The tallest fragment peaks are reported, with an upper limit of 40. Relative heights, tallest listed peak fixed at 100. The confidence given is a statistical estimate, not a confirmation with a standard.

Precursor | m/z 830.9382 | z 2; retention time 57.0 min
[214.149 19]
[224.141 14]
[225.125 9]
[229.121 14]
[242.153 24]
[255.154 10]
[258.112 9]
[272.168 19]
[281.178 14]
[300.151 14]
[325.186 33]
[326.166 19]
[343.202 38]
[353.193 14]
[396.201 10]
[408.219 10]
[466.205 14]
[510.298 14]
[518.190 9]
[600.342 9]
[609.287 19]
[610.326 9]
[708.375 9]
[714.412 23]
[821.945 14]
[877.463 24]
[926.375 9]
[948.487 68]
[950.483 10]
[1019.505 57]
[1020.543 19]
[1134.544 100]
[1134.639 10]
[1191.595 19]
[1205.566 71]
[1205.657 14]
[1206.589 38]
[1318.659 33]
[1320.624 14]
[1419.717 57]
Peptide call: QLTLADAAYNSQLPR (99%)
Mods: none; Monoisotopic mass: 1659.8580 Da; Mass error: +2.3 ppm; Backbone bonds with an ion: 7 of 14; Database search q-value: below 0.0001; Protein match: Prepronociceptin a (A0A8K9WR00); Protein positions: 130-144; Organism: Oncorhynchus mykiss; Neutral mass: 1659.862 Da; Order taken from the database: Q1-L2, L4-A5, D6-A7, Y9-N10, S11-L13, P14-R15
What each peak is: y2+ (272.168); y5+ (600.342); y7+ (877.463); y8+ (948.487); y10+ (1134.544); y12+ (1318.659); y13+ (1419.717); b2+ (242.153); b3+ (343.202); b2-H2O+ (224.141); b2-NH3+ (225.125); b3-H2O+ (325.186); b3-NH3+ (326.166); b5-NH3+ (510.298); parent-H2O++ (821.945)

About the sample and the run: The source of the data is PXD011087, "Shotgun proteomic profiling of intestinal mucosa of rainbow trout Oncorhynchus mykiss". Species: Oncorhynchus mykiss. The sample: material: posterior intestinal mucosa; treatment: mock exposure (sterile tryptic soya broth); time: 3 days post exposure; extract: FASP tryptic digest. Digest: trypsin. The measurements were made on TripleTOF 5600.